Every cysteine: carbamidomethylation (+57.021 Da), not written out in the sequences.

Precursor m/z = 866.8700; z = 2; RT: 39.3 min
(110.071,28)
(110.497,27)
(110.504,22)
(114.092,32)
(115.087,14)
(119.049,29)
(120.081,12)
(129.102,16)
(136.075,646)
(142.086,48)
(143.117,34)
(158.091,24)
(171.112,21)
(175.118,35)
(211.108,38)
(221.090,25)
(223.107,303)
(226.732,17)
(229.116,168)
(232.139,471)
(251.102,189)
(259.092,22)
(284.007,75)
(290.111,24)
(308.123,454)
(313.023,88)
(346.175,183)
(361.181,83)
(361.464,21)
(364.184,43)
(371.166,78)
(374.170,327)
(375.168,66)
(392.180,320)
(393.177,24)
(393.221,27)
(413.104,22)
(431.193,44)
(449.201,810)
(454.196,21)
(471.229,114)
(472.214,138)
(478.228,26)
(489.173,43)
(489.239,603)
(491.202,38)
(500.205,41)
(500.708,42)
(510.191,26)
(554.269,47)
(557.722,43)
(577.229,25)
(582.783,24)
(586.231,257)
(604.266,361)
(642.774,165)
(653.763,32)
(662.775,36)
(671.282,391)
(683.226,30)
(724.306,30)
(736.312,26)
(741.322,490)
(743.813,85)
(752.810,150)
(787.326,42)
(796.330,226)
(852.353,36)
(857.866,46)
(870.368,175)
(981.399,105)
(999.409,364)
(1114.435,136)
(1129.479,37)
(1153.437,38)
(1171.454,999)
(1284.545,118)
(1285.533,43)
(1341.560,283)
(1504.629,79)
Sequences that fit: {"[Acetyl]-VSYGIGDEEHDQEGR": "99%"}
Mods: acetylation on the N-terminus | Elemental formula: C71H105N21O30 | Precursor error: -4.7 ppm | Explained intensity: 90% | Order not shown by the fragments: none
Assignments: 1171.45 (y10), 449.20 (b4), 136.08 (immonium Y), 489.24 (y4), 741.32 (y6), 232.14 (y2), 308.12 (int(SYG)), 671.28 (y12++), 999.41 (y8), 604.27 (y5), 374.17 (b3-H2O), 392.18 (b3), 223.11 (int(SY-CO)), 1341.56 (y12), 586.23 (y10++), 796.33 (y14++), 251.10 (int(SY)), 870.37 (y7), 229.12 (b2), 642.77 (y11++), 752.81 (y13++), 472.21 (y4-NH3), 1114.44 (y9), 1284.55 (y11), 471.23 (y4-H2O), 981.40 (y8-H2O), 743.81 (y13-H2O++), 361.18 (y3), 1504.63 (y13), 142.09 (b1), 857.87 (parent-H2O++), 431.19 (b4-H2O), 364.18 (a3), 557.72 (y9++), 500.71 (y8++ isotope), 787.33 (y14-H2O++), 500.21 (y8++), 491.20 (y8-H2O++), 1153.44 (y10-H2O), 211.11 (b2-H2O), 1129.48 (b10), 662.78 (y12-NH3++), 852.35 (y7-H2O), 175.12 (y1), 143.12 (int(GI-CO)), 114.09 (a1), 110.07 (immonium H), 510.19 (int(EHDQ)), 221.09 (int(YG)), 577.23 (y10-H2O++), 158.09 (y1-NH3), 290.11 (int(SYG-H2O)), 259.09 (int(EE)), 171.11 (int(GI))

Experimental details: The material is from Homo sapiens. The sample was digested using trypsin. MS2 fragmentation method: HCD.